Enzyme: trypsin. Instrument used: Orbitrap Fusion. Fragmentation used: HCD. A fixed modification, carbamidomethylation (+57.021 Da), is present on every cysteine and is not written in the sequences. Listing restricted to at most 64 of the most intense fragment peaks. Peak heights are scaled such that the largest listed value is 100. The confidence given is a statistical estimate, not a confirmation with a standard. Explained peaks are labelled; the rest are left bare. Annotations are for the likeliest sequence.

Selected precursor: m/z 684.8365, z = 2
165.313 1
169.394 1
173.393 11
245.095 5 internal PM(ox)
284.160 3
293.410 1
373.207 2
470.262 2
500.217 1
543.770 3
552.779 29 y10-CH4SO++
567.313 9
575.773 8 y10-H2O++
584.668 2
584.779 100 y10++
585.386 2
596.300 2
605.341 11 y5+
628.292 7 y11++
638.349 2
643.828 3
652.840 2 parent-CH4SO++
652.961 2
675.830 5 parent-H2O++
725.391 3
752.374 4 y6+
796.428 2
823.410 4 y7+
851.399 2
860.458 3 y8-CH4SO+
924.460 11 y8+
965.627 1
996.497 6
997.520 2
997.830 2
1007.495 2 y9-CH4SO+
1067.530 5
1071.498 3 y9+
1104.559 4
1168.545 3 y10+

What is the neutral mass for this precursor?
A neutral mass of 1367.658 Da follows from (m/z − 1.00728) × 2.

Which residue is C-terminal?
Arginine, R.

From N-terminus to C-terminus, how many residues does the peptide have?
The peptide has 12 residues.

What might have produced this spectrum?
1. LSPM(ox)TAM(ox)PSFVR: 99%
Likely also present: TSIAAEASAPPPEK (2+, m/z 684.85): b4+ at 373.207, y4+ at 470.262, y5+ at 567.313, y6+ at 638.349, b11+ at 996.497, y11+ at 1067.530